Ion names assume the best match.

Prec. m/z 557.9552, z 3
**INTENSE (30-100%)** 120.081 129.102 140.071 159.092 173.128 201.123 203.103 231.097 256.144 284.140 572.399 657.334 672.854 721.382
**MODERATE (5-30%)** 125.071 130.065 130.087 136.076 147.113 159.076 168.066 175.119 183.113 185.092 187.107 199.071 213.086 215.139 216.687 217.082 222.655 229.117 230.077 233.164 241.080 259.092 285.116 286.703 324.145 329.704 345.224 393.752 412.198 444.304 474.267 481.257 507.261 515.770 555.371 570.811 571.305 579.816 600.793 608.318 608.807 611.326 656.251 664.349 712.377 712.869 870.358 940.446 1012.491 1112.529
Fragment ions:
y1	147.113
y4	572.399
y4 2+	286.703
y6 2+	393.752
y9 2+	579.816
y10 2+	672.854
y11 2+	721.382
y11 3+	481.257
b2	231.097
y1-H2O	129.102
y1-NH3	130.087
y4-NH3	555.371
y9-H2O 2+	570.811
y9-NH3 2+	571.305
y11-H2O 2+	712.377
y11-NH3 2+	712.869
b2-H2O	213.086
a2	203.103
internal PWQ	412.198
imm(W)	159.092
Sequence: TEPWQEDVDRRLK [confident]
Mods: none
Molecular formula: C72H114N22O24
Theoretical neutral mass: 1670.8376 Da
Mass error: +3.7 ppm
Cleavages seen: 6 of 12
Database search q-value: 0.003
Precursor neutral mass: 1670.844 Da
Residues the ladder does not order: T1-E2, Q5-D7, V8-D9, R10-L12

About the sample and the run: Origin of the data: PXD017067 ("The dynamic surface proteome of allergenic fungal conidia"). Sample conditions: organism: Alternaria alternata; material: resting conidia. The digesting enzyme was trypsin. The peptides were measured on Q Exactive.